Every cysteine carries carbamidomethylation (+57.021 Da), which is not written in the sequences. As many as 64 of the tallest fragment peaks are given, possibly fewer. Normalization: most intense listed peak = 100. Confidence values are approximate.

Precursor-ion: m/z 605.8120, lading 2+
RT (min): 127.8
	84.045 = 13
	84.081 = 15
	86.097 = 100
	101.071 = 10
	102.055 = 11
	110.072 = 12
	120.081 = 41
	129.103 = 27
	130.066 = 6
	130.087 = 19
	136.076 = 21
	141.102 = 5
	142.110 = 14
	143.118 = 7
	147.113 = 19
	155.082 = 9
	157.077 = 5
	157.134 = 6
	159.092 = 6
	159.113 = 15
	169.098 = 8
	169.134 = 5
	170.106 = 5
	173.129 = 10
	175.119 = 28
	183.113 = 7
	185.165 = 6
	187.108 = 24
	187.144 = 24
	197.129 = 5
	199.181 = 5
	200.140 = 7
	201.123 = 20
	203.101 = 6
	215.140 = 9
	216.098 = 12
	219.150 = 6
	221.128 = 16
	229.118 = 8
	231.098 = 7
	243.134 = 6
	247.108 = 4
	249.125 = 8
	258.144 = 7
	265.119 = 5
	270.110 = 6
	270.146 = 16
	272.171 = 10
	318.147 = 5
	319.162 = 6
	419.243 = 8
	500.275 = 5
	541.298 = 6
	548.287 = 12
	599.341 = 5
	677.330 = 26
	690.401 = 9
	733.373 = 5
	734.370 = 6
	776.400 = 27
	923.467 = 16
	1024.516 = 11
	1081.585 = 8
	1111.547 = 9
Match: VSTFVEEMLR
Certainty: firm
Chemical formula: C53H87N13O17S
Calculated mass: 1209.6064 Da
Mass error: +2.5 ppm
Intensity explained: 52%
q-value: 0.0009
Source protein: T-complex protein 11-like protein 1 (CELE_M05D6.2, G5ECL1)
Position in protein: 437-446
Taxon: Caenorhabditis elegans
Residues the ladder does not order: M8-L9
Ion assignments: imm(E-H2O) (84.045); imm(L/I) (86.097); imm(E) (102.055); imm(F) (120.081); a2 (159.113); b2-H2O (169.098); y1 (175.119); b2 (187.108); VE-CO internal (201.123); TF-CO internal (221.128); VE internal (229.118); TF internal (249.125); b3-H2O (270.146); y3 (419.243); y4 (548.287); y5 (677.330); y6 (776.400); y7 (923.467); y8 (1024.516); y9 (1111.547)

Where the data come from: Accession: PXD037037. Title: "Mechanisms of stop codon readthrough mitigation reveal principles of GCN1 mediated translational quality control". Species listed for the study: Caenorhabditis elegans and Homo sapiens. Peptides were generated by digestion with trypsin. Instrument: Q Exactive HF; fragmentation: HCD.